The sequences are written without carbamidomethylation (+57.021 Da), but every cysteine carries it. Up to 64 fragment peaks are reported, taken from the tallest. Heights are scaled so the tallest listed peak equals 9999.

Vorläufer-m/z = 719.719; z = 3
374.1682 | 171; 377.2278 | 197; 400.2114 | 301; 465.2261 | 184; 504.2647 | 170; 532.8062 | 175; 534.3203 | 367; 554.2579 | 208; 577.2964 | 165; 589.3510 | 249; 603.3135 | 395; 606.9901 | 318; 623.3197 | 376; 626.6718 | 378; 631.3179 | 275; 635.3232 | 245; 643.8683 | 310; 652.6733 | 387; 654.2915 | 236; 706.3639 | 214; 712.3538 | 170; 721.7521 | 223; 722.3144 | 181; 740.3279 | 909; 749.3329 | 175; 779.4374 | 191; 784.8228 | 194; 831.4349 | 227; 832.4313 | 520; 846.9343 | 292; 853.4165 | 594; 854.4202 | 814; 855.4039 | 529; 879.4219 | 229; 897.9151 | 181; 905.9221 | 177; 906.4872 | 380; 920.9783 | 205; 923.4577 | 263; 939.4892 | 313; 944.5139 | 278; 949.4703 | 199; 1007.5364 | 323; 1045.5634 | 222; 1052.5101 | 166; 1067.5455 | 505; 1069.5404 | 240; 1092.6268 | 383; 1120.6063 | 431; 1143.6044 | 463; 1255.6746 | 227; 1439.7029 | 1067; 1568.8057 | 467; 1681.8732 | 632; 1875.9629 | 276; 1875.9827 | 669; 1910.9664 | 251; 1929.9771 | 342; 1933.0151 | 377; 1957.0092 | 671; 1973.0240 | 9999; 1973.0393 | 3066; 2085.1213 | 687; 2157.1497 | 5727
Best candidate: ALPGHLKPFETLLSQNQGGK plus a sodium ion in place of a proton (+21.982 Da), site not determined, probability 0.40
Annotated peaks: [(1973.0240, "y18"), (2157.1497, "precursor"), (1681.8732, "y15"), (832.4313, "y15-H2O(2+)"), (1568.8057, "y14"), (944.5139, "y9"), (1875.9629, "y17"), (631.3179, "y6"), (589.3510, "b6"), (831.4349, "y8"), (1045.5634, "y10"), (712.3538, "y13-NH3(2+)")]

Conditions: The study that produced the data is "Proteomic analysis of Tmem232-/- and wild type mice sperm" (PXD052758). Species: Mus musculus. Conditions of this sample: material: sperm from caudal epididymis; time: 8 weeks old; multiplexed genotypes: Tmem232 knockout and wild type. Enzyme: trypsin. Data were collected on timsTOF Pro. Fragments with a clear isotope pattern were recalculated as singly charged ions.